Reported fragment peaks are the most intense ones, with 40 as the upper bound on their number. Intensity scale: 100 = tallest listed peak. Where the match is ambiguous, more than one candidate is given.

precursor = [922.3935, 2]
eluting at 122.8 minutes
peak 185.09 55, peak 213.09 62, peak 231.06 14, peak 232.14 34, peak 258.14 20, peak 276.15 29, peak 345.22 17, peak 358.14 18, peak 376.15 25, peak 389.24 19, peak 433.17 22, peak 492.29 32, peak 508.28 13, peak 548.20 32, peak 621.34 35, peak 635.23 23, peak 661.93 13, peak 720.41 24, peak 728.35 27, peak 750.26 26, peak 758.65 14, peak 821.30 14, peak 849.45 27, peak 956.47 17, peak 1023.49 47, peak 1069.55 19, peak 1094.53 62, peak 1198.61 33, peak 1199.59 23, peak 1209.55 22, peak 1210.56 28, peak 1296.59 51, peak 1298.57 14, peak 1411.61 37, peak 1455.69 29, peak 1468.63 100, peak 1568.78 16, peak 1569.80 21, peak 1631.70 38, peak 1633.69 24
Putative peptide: DPYGDSDAC[+71.0371]EVEFLGR
Probability: 0.90
Modified residues: propionamide on C9
Precursor error: -0.3 ppm
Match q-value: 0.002
Protein match: Glutamate synthase [NADPH] large chain (gltB, O67512)
Location: 1477-1492
Precursor neutral mass: 1842.772 Da
Residues whose order the peaks leave open: D1-P2, G15-R16
Explained peaks: y2 at 232.14, y3 at 345.22, y4 at 492.29, y5 at 621.34, y6 at 720.41, y7 at 849.45, y8 at 1023.49, y9 at 1094.53, y10 at 1209.55, y11 at 1296.59, y12 at 1411.61, y13 at 1468.63, y14 at 1631.70, b2 at 213.09, b3 at 376.15, b4 at 433.17, b5 at 548.20, b6 at 635.23, b7 at 750.26, b8 at 821.30, b3-H2O at 358.14, a2 at 185.09, y10 iso1 at 1210.56

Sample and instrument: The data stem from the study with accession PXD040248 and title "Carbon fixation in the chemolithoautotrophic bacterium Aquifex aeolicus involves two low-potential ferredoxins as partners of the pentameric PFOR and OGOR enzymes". organism=Aquifex aeolicus. Sample details: strain: VF5; material: cells; medium: SME mineral medium with H2/CO2 and thiosulfate; time: late exponential phase; extract: soluble fraction. Proteolytic enzyme: trypsin. Fragmentation was carried out by HCD, with Q Exactive as the instrument.